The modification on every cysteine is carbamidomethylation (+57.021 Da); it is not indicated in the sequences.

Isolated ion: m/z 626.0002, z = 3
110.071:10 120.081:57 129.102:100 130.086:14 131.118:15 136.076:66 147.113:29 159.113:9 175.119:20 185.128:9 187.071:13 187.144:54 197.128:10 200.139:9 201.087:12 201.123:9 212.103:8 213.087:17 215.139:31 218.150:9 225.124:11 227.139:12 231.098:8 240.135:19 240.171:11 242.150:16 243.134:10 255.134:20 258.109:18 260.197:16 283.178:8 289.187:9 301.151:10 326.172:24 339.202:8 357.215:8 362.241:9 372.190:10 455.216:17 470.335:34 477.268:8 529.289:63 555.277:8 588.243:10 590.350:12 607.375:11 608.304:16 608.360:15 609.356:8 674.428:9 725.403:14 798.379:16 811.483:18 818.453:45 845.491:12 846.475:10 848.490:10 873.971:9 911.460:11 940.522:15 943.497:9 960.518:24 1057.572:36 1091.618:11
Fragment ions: y1 +K (147.113) | y2 +L (260.197) | y3 2+ +I (187.144) | y4 +P (470.335) | y6 +GF (674.428) | y8 +GN (845.491) | y9 +N[+0.9840] (960.518) | y10 +P (1057.572) | y10 2+ (529.289) | b2 +TL (215.139) | y1-H2O (129.102) | y1-NH3 (130.086) | y9-NH3 (943.497) | b2-H2O (197.128) | int(EAG) (258.109) | int(PN[+0.9840]GNGF) (588.243) | F immonium (120.081) | Y immonium (136.076)
Candidate: TLLAEAGYPN[+0.9840]GNGFPILK
ID confidence: possible
Alternatives: TLLAEAGYPNGN[+0.9840]GFPILK, possible
Measured neutral mass: 1874.979 Da

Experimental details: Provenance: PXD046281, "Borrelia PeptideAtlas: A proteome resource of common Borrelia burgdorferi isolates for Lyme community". The sample analysed here came from Borreliella burgdorferi. Sample conditions: run type: fraction series; strain: B31-5A4; extract: total proteome, high pH reversed-phase fractionation; fraction: fraction 5.